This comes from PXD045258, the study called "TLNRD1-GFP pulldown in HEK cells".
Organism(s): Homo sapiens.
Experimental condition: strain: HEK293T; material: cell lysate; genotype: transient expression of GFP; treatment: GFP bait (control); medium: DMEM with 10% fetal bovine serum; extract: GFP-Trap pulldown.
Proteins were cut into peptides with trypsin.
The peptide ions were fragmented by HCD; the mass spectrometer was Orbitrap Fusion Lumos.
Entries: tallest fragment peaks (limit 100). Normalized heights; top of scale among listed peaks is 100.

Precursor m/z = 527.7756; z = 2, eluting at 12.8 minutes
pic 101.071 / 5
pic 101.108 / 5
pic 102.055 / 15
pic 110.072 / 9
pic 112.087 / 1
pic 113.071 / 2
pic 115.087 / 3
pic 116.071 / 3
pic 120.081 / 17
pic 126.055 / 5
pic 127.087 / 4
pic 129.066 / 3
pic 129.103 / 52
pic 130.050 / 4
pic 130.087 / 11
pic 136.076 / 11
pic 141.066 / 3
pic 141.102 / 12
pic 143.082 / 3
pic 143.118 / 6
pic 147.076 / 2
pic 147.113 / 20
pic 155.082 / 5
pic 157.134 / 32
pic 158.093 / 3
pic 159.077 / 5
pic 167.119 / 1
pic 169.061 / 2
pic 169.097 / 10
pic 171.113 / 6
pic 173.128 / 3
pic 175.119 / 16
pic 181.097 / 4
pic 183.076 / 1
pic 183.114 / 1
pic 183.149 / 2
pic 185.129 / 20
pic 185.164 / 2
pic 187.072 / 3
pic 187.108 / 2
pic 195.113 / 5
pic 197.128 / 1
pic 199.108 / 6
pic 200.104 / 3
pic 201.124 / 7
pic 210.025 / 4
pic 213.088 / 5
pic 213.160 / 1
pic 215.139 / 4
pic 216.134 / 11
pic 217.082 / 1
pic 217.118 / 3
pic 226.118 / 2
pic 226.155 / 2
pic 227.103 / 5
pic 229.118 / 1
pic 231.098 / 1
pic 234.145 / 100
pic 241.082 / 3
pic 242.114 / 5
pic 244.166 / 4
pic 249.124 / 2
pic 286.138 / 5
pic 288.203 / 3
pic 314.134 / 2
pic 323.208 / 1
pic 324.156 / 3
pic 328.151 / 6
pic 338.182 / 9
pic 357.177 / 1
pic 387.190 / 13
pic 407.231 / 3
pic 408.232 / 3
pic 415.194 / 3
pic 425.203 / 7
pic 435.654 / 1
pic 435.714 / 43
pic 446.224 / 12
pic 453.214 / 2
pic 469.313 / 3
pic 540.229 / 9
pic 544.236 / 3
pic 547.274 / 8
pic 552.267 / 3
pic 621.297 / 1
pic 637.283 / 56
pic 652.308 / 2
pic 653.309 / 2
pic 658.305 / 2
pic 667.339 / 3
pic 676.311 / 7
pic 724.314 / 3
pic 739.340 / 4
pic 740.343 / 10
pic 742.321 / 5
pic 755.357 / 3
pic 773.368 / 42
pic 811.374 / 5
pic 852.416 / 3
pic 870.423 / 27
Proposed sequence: IAPPETPDSK (confidence 0.99)
Formula: C46H75N11O17
Intensity explained: 70%
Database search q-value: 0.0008
Observed mass: 1053.537 Da
Order not shown by the fragments: I1-A2, P7-D8
Labelled peaks: 101.108 K immonium; 102.055 E immonium; 129.103 y1-H2O; 130.087 y1-NH3; 141.102 int AP-CO; 147.113 y1; 157.134 a2; 167.119 b2-H2O; 169.097 int AP; 171.113 int TP-CO; 181.097 int TP-H2O; 185.129 b2; 195.113 int PP; 199.108 int TP; 213.088 int PD; 216.134 y2-H2O; 217.118 y2-NH3; 227.103 int PE; 231.098 int ET; 234.145 y2; 314.134 int TPD; 324.156 int PPE; 328.151 int PET; 387.190 y7++; 425.203 int PPET; 435.714 y8++; 446.224 y4; 540.229 int PETPD; 547.274 y5; 637.283 int PPETPD; 658.305 y6-H2O; 676.311 y6; 755.357 y7-H2O; 773.368 y7; 852.416 y8-H2O; 870.423 y8